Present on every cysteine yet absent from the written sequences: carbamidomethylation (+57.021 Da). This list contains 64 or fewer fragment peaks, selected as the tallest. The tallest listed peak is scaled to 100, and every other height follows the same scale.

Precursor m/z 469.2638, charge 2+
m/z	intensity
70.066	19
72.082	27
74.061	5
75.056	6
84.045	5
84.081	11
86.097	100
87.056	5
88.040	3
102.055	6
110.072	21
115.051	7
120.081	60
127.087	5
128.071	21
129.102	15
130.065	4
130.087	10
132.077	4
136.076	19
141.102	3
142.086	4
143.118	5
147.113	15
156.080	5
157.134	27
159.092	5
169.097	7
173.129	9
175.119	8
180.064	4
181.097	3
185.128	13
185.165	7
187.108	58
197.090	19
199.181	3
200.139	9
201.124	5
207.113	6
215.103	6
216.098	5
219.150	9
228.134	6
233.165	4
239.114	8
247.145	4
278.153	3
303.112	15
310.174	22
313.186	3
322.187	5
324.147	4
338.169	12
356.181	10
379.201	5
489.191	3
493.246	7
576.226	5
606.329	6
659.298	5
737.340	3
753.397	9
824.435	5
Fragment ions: y1 +K 147.113 | y2 +M 278.153 | y3 +T 379.201 | y4 +N 493.246 | y5 +L 606.329 | y6 +F 753.397 | y7 +A 824.435 | b2 +LA 185.128 | y1-H2O 129.102 | y1-NH3 130.087 | a2 157.134 | T immonium 74.061 | K-NH3 immonium 84.081 | L/I immonium 86.097 | N immonium 87.056 | F immonium 120.081
Putative peptide: LAFLNTMK
Match probability: 0.98
Could also be: none close
Modifications: none
Precursor error: +3.0 ppm
Explained intensity: 40%
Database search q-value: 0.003
Source protein: Domain of unknown function WSN domain-containing protein (CELE_Y57G7A.6, O76623)
Location: 214-221
Neutral mass: 936.513 Da

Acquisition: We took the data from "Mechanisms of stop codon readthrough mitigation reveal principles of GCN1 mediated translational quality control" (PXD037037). Species listed for the study: Caenorhabditis elegans and Homo sapiens. Proteolytic enzyme: trypsin. Peptides were fragmented with HCD and the spectra were recorded on Q Exactive HF.